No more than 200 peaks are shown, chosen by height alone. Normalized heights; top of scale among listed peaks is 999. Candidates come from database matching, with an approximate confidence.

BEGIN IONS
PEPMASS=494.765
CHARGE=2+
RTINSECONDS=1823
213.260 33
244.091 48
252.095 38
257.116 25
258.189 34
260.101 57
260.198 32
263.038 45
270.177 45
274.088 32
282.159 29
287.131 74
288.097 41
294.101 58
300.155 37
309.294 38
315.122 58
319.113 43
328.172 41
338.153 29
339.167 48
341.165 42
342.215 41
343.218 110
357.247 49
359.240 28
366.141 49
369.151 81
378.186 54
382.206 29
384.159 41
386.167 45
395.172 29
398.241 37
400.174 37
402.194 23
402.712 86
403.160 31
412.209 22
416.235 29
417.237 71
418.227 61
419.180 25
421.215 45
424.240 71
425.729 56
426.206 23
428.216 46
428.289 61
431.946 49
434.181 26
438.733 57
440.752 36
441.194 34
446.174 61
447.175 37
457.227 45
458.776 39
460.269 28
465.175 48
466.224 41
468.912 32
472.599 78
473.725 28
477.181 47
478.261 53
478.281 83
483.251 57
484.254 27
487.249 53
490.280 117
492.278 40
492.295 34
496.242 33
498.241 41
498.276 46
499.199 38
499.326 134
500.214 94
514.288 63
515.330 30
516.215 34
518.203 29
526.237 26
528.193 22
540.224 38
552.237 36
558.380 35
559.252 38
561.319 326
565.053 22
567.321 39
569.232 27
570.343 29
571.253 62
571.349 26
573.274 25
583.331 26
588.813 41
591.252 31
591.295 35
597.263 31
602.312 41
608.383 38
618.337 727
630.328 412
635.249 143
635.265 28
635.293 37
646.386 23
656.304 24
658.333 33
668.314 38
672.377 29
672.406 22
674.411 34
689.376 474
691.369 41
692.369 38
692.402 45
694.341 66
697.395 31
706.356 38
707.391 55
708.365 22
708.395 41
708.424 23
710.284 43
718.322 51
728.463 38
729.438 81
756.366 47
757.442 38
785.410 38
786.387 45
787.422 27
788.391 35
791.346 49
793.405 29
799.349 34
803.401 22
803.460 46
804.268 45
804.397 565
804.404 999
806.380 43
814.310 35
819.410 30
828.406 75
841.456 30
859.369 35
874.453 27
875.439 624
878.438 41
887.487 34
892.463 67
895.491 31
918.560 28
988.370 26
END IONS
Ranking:
* LAN[Deamidated]AGAMLAR | very strong
Theoretical neutral mass: 987.5172 Da | Matched intensity: 32% | Backbone bonds with an ion: 7 of 9 | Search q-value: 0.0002 | Residues whose order the peaks leave open: L8-R10
Ion assignments: 359.240 is y3+ +LAR, 490.280 is y4+ +M, 561.319 is y5+ +A, 618.337 is y6+ +G, 689.376 is y7+ +A, 804.404 is y8+ +N[Deamidated], 875.439 is y9+ +A, 300.155 is b3+ +LAN[Deamidated], 428.216 is b5+ +AG, 342.215 is y3-NH3+, 244.091 is int. N[Deamidated]AG

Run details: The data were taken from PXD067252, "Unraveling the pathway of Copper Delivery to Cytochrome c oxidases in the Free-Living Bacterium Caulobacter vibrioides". The biological source of the sample is Caulobacter vibrioides NA1000. Sample conditions: strain: NA1000; material: whole cells. Enzyme used for proteolysis: trypsin. MS instrument: timsTOF Pro.